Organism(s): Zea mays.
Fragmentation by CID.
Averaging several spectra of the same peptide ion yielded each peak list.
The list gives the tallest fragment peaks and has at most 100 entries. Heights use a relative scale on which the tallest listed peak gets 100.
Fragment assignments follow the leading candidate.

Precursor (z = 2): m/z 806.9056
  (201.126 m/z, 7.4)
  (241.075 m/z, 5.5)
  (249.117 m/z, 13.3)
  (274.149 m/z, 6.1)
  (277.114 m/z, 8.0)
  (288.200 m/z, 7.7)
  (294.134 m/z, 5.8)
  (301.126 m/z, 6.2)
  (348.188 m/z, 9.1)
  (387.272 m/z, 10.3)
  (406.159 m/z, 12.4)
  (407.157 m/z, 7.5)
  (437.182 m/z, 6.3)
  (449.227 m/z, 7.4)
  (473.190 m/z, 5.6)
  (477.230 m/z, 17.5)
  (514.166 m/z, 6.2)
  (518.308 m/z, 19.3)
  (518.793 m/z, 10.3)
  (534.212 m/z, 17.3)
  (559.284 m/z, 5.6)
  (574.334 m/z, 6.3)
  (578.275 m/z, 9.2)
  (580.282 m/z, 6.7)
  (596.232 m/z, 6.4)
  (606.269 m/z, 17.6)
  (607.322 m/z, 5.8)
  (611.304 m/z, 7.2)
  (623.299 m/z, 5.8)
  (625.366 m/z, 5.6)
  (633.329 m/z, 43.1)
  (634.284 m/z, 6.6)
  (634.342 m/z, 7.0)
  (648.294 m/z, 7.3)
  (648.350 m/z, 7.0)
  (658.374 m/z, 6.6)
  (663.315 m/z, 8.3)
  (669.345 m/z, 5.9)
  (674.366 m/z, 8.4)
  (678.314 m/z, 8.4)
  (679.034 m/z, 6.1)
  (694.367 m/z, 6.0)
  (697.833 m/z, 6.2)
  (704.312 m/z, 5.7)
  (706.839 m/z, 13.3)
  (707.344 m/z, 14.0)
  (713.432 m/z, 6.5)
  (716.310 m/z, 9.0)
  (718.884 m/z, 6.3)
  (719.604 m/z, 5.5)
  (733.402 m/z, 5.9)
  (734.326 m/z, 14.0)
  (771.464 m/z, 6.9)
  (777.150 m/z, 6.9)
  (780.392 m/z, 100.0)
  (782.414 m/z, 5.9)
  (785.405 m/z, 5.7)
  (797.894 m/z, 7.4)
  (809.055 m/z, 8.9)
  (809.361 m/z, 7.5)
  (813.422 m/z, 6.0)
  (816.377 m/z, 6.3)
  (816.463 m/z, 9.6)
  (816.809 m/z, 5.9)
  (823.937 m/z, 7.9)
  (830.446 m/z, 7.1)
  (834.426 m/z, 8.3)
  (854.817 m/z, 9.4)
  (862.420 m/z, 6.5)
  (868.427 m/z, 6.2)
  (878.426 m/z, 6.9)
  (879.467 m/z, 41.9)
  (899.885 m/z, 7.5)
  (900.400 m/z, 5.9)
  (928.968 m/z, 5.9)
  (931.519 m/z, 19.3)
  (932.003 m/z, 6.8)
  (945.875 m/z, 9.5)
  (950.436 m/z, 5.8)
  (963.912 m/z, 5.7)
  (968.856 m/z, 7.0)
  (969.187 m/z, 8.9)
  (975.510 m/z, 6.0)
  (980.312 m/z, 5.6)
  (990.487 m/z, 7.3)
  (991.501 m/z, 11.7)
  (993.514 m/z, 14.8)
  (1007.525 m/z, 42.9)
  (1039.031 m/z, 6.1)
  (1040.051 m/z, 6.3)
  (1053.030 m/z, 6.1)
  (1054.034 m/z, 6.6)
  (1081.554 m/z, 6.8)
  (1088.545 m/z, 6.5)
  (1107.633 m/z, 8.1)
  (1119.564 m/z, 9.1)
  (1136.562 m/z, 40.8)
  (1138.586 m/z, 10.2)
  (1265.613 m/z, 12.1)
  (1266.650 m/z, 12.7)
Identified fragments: 249.117 int. FE-CO, 277.114 int. FE, 288.200 y2+, 348.188 b3+, 387.272 y3+, 406.159 int. FEE, 477.230 b4+, 518.308 y4+, 534.212 int. FEEQ, 578.275 a5+, 606.269 b5+, 633.329 y5+, 634.342 y5+ iso1, 697.833 y11-H2O++, 706.839 y11++, 707.344 y11++ iso1, 716.310 b6-H2O+, 734.326 b6+, 780.392 y6+, 797.894 parent-H2O++, 816.377 b7-NH3+, 879.467 y7+, 990.487 y8-NH3+, 1007.525 y8+, 1136.562 y9+, 1265.613 y10+
Interpretation: SIFEEQVFDMVIR - 99%
Modifications: none
Formula: C73H113N17O22S
Calculated mass: 1611.7967 Da
Explained intensity: 49%
Bond coverage: 10 of 12